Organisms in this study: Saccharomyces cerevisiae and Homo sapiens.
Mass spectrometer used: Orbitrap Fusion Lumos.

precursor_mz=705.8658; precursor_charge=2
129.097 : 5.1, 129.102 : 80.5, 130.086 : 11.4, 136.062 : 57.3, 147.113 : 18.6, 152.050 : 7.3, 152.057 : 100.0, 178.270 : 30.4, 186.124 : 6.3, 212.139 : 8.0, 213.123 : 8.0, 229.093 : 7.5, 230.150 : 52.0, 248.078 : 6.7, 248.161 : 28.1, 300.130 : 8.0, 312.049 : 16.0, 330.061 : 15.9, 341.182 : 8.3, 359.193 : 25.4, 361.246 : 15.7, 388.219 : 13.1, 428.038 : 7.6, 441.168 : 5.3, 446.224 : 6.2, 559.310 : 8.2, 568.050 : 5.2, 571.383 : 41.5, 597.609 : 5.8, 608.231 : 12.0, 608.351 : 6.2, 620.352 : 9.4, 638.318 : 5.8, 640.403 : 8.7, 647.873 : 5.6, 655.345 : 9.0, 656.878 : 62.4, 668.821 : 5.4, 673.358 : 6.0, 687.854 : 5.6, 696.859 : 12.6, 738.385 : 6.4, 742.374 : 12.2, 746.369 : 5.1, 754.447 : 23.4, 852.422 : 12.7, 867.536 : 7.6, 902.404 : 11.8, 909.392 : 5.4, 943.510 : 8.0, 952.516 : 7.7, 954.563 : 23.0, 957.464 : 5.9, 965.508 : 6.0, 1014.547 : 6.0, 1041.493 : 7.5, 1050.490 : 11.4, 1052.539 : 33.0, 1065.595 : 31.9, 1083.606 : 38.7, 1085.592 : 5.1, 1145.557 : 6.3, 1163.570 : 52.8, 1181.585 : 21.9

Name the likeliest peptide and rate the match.
TKESLNS[Phospho]PLLTK, almost certain

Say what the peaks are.
y1-H2O = 129.10, y1-NH3 = 130.09, y1 = 147.11, b2-H2O = 212.14, b2-NH3 = 213.12, b2 = 230.15, y2 = 248.16, b3-H2O = 341.18, b3 = 359.19, y3 = 361.25, b4 = 446.22, b5 = 559.31, y5 = 571.38, y6-H3PO4 = 640.40, y11++ = 655.35, p-H3PO4++ = 656.88, b6 = 673.36, p-H2O++ = 696.86, y6 = 738.39, b7-H3PO4 = 742.37, y7-H3PO4 = 754.45, y7 = 852.42, y8-H3PO4 = 867.54, b9-H3PO4 = 952.52, y9-H3PO4 = 954.56, y8 = 965.51, b9 = 1050.49, y9 = 1052.54, b10-H3PO4 = 1065.60, y10-H3PO4 = 1083.61, b10-H2O = 1145.56, b10 = 1163.57, y10 = 1181.59